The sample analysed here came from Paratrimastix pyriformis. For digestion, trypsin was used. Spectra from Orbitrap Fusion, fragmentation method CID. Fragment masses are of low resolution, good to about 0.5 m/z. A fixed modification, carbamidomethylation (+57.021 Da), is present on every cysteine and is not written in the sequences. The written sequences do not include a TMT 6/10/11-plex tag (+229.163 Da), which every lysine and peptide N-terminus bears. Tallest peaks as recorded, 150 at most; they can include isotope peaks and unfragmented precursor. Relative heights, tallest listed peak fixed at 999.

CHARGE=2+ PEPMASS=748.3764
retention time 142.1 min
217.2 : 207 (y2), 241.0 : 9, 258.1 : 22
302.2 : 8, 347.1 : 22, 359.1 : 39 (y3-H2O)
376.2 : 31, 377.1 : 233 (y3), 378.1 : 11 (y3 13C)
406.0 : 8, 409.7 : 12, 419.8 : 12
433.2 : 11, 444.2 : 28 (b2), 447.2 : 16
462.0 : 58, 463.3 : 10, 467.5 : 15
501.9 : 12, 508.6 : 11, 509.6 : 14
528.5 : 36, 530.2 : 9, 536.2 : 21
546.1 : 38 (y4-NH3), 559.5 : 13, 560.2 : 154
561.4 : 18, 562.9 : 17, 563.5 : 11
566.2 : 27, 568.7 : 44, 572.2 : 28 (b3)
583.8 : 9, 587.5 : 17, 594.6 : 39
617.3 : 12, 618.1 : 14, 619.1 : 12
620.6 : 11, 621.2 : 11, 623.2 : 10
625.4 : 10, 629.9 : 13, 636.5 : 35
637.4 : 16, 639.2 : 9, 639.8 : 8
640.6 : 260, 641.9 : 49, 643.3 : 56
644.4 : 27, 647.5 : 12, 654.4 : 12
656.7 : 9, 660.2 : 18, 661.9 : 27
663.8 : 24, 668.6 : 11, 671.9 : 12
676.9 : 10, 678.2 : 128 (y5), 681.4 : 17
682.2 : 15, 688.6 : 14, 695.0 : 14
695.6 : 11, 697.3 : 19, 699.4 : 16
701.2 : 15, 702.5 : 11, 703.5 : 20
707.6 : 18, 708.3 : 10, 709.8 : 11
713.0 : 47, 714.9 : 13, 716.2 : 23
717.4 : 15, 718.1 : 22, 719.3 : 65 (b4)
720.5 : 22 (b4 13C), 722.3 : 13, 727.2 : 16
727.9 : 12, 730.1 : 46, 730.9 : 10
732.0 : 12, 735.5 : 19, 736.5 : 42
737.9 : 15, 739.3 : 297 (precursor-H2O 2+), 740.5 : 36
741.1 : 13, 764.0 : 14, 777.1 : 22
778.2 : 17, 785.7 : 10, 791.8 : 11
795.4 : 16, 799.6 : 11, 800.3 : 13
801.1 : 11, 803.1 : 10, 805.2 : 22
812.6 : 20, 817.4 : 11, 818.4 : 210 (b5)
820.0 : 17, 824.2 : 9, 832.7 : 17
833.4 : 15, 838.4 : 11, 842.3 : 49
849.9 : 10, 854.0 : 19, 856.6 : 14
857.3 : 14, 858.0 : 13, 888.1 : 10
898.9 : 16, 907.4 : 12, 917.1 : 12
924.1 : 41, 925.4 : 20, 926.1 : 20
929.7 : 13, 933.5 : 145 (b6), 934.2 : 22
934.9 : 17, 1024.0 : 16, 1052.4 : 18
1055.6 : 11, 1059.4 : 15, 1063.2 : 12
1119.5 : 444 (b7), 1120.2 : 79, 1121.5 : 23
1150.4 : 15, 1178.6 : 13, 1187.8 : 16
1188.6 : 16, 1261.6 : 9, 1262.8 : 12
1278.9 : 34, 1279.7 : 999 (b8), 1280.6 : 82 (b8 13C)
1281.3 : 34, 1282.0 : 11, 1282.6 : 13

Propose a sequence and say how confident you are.
TIQFVDWCPT
Estimated confidence: 99%